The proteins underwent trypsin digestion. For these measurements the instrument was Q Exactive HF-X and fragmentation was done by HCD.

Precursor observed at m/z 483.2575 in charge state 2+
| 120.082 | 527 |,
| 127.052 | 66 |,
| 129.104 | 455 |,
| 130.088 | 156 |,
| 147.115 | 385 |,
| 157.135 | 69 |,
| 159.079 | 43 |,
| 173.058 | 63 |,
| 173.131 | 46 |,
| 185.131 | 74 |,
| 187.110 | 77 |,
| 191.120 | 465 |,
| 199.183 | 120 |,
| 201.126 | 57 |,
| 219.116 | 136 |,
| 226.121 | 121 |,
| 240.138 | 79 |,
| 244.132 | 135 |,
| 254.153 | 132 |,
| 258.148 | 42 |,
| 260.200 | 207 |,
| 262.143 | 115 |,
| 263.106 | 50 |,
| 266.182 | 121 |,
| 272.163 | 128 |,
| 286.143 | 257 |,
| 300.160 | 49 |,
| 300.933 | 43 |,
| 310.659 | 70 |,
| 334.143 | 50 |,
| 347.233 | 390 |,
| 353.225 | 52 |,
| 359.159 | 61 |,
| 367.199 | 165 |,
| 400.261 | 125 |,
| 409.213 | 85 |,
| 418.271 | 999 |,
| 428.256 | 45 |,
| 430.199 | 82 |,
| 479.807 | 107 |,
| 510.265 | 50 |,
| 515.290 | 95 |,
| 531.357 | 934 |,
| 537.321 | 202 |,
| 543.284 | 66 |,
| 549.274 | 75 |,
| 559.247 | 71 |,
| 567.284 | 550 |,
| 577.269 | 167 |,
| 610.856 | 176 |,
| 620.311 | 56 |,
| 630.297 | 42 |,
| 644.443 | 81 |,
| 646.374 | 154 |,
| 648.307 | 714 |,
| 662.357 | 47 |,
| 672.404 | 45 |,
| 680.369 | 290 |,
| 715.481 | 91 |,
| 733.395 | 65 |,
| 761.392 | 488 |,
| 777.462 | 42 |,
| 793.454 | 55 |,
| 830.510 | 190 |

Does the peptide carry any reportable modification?
None.

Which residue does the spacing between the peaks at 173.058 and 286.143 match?
The gap amounts to 113.085; the matching residue is leucine or isoleucine (L/I) at residue mass 113.084.

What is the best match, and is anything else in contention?
1. GDLLGTFDK - almost certain

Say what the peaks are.
147.115: y1+, 262.143: y2+, 409.213: y3+, 510.265: y4+, 567.284: y5+, 680.369: y6+, 793.454: y7+, 173.058: b2+, 286.143: b3+, 129.104: y1-H2O+, 130.088: y1-NH3+, 244.132: y2-H2O+, 549.274: y5-H2O+, 662.357: y6-H2O+, 258.148: a3+, 254.153: int LGT-H2O, 272.163: int LGT, 120.082: imm F

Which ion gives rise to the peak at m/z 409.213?
The ion y3+ accounts for m/z 409.213: the last 3 residues (FDK), charge 1+.

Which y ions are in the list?
y1, y2, y3, y4, y5, y6 and y7.